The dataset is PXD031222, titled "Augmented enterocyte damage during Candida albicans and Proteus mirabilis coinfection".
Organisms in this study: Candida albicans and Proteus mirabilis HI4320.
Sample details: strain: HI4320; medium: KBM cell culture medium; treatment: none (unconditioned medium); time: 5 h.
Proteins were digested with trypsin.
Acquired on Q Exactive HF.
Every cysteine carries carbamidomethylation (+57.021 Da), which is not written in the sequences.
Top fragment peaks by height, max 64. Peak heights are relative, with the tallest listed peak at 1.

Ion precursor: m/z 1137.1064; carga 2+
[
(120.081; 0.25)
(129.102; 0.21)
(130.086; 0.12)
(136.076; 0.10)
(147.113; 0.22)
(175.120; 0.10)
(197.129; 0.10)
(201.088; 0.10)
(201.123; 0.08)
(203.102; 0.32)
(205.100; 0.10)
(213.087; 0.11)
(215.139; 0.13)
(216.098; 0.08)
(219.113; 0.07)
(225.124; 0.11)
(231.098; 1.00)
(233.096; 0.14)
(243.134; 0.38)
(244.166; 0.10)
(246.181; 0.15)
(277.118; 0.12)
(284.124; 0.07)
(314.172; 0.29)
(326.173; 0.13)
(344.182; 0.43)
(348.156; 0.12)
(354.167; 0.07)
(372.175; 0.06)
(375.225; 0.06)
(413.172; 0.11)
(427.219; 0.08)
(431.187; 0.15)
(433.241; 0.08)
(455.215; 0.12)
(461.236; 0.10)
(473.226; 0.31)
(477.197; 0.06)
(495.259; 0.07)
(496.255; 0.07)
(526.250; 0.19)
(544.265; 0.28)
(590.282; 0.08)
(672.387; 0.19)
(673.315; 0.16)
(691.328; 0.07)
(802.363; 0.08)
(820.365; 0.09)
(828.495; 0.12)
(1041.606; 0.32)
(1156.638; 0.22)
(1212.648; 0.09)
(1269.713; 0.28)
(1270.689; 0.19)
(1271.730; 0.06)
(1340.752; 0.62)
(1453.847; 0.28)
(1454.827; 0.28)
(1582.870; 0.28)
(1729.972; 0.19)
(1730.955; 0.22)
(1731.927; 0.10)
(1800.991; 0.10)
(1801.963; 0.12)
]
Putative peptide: TELEAFEIALDNVRPTVEVK 99%
Intensity explained: 77%
Protein: Small ribosomal subunit protein uS7 (rpsG, B4EYV8)
Location: 57-76
Taxon: Proteus mirabilis
Residues whose order the peaks leave open: T1-E2, N12-V13, P15-V17
What each peak is: 147.113 (y1), 246.181 (y2), 375.225 (y3), 672.387 (y6), 828.495 (y7), 1041.606 (y9), 1156.638 (y10), 1269.713 (y11), 1340.752 (y12), 1453.847 (y13), 1582.870 (y14), 1729.972 (y15), 1800.991 (y16), 231.098 (b2), 344.182 (b3), 473.226 (b4), 544.265 (b5), 691.328 (b6), 820.365 (b7), 129.102 (y1-H2O), 130.086 (y1-NH3), 213.087 (b2-H2O), 326.173 (b3-H2O), 455.215 (b4-H2O), 526.250 (b5-H2O), 673.315 (b6-H2O), 802.363 (b7-H2O), 203.102 (a2), 201.088 (int EA), 201.123 (int TV), 215.139 (int EL-CO), 219.113 (int AF), 225.124 (int EL-H2O), 243.134 (int EL), 277.118 (int FE), 314.172 (int LEA), 348.156 (int EAF), 354.167 (int ELE-H2O), 372.175 (int ELE), 427.219 (int PTVE), 477.197 (int EAFE), 120.081 (immonium F)